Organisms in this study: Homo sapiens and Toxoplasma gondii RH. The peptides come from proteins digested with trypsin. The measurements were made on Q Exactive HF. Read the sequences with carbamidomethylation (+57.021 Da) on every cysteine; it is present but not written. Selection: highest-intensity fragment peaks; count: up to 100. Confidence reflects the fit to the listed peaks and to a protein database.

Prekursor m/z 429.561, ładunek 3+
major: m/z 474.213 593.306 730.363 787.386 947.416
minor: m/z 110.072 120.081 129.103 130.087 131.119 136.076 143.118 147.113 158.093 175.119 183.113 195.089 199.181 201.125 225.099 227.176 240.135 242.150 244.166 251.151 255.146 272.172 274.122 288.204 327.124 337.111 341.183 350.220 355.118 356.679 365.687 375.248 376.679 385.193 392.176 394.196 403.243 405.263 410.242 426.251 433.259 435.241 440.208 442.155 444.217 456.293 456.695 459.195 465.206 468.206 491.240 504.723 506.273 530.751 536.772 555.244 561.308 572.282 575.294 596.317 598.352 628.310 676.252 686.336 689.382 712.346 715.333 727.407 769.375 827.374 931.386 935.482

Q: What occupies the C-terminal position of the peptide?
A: The residue is arginine (R).

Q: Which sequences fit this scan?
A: LIICGHSAYPR - 99%

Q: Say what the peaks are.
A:
787.386 → y7
947.416 → y8
593.306 → y5
474.213 → y8²⁺
730.363 → y6
465.206 → y8-H2O²⁺
506.273 → y4
530.751 → y9²⁺
199.181 → a2
365.687 → y6²⁺
769.375 → y7-H2O
175.119 → y1
272.172 → y2
356.679 → y6-H2O²⁺
394.196 → y7²⁺
385.193 → y7-H2O²⁺
110.072 → immonium H
136.076 → immonium Y
255.146 → y2-NH3
575.294 → y5-H2O
355.118 → int CGH
227.176 → b2
468.206 → int ICGH
274.122 → int IC
195.089 → int GH
442.155 → int CGHS
225.099 → int HS
158.093 → y1-NH3

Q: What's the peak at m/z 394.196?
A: The signal at m/z 394.196 is annotated y7²⁺: the last 7 residues (GHSAYPR), charge 2+.